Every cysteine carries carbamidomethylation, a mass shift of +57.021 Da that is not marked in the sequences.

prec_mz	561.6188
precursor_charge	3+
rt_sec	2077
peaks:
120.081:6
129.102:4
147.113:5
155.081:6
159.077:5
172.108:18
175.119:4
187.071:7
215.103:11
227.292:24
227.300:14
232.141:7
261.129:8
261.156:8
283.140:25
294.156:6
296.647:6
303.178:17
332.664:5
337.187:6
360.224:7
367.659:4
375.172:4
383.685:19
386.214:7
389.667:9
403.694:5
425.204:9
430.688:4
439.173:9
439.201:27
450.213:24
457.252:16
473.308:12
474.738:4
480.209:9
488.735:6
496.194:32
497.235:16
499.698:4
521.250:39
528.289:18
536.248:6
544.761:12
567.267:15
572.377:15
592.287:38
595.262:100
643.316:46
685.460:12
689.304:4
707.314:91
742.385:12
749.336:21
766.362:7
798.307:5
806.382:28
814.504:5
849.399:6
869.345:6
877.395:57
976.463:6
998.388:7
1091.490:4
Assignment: TPHAEDM(+15.99)AELVIVGGK, strong
PTMs: oxidation on M7 | Chemical formula: C72H119N19O25S | Calculated mass: 1681.8345 Da | Mass error: +0.0 ppm | Protein match: Cadherin-13 (CDH13, P55290) | Species: Homo sapiens | Neutral mass: 1681.835 Da
Fragment ions: y6 = 572.377, y7 = 685.460, y5 = 473.308, y3 = 261.156, b9 = 998.388, y4 = 360.224, b8 = 869.345, b5 = 536.248, b7 = 798.307, y1 = 147.113, y8 = 814.504, y1-H2O = 129.102, b9++ = 499.698
Likely also present: DWHGVPGQVDAAM(+15.99)AGR [z=3] - y1 = 175.119, y2 = 232.141, y3 = 303.178, b3 = 439.173, y4 = 450.213, b4 = 496.194, y5 = 521.250, y6 = 592.287, b5 = 595.262, y7 = 707.314, b7 = 749.336, y8 = 806.382, b8 = 877.395, b9 = 976.463, b10 = 1091.490

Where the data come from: The sample under study is from Homo sapiens. The peptides come from proteins digested with trypsin. Run on Orbitrap Exploris 480, fragmented with HCD.